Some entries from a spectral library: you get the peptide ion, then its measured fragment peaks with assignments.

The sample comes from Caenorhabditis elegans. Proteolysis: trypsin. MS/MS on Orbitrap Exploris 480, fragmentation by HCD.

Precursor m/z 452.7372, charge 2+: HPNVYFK
[120.080,38] <imm F>
[129.102,50] <y1-H2O>
[130.086,24] <y1-NH3>
[136.075,24] <imm Y>
[143.081,10]
[147.112,40] <y1>
[159.112,13]
[161.091,36]
[171.075,16]
[175.118,13]
[185.163,12]
[189.086,38]
[212.102,10]
[226.118,12]
[234.134,11]
[235.118,22] <b2>
[238.657,19]
[246.155,21]
[270.144,36] <y4-NH3^2>
[288.155,9]
[294.180,19] <y2>
[311.169,19] <internal-PNV>
[331.151,9] <b3-H2O>
[375.197,16]
[384.205,9] <y6^2>
[409.219,9]
[418.221,9]
[443.731,18] <p-H2O^2>
[448.228,15] <b4>
[457.242,10] <y3>
[474.234,11] <internal-PNVY>
[503.255,59]
[504.266,9]
[593.287,12]
[611.291,13] <b5>
[616.338,100]
[670.352,10] <y5>
[715.406,59]
[767.404,50] <y6>
[802.443,19]
Probability correct: 0.99

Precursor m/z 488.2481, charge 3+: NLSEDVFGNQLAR
[120.080,100] <imm F>
[147.424,8]
[153.670,9]
[175.118,12] <y1>
[177.220,10]
[200.139,37] <a2>
[217.080,10] <internal-SE>
[228.134,15] <b2>
[246.155,15] <y2>
[332.105,28] <internal-SED>
[359.241,21] <y3>
[560.232,12]
[601.335,15] <y5>
[641.331,14] <y6-NH3>
[658.358,46] <y6>
[805.422,23] <y7>
[873.215,9]
[896.898,10]
[937.781,10]
Probability correct: 0.99

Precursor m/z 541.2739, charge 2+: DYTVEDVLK
[120.080,7]
[129.101,8] <y1-H2O>
[130.086,5] <y1-NH3>
[136.075,23] <imm Y>
[147.112,13] <y1>
[173.128,11] <internal-TV-CO>
[175.118,4]
[183.112,3] <internal-TV-H2O>
[183.148,4]
[199.179,4]
[201.123,7] <internal-TV>
[206.081,3]
[233.091,6]
[251.101,100] <a2>
[260.198,7] <y2>
[279.096,17] <b2>
[334.139,4]
[344.144,9] <internal-VED>
[345.215,3]
[359.265,6] <y3>
[362.132,9] <b3-H2O>
[380.142,5] <b3>
[415.216,3]
[427.177,3]
[433.207,3]
[443.209,3] <internal-VEDV>
[445.191,6] <internal-TVED>
[474.290,5] <y4>
[474.751,3] <y8-H2O^2>
[485.281,3]
[516.267,4]
[526.247,3]
[532.267,7] <p-H2O^2>
[544.254,3]
[603.332,27] <y5>
[650.355,4]
[702.400,22] <y6>
[785.438,3] <y7-H2O>
[803.447,54] <y7>
[804.465,14]
Probability correct: 0.99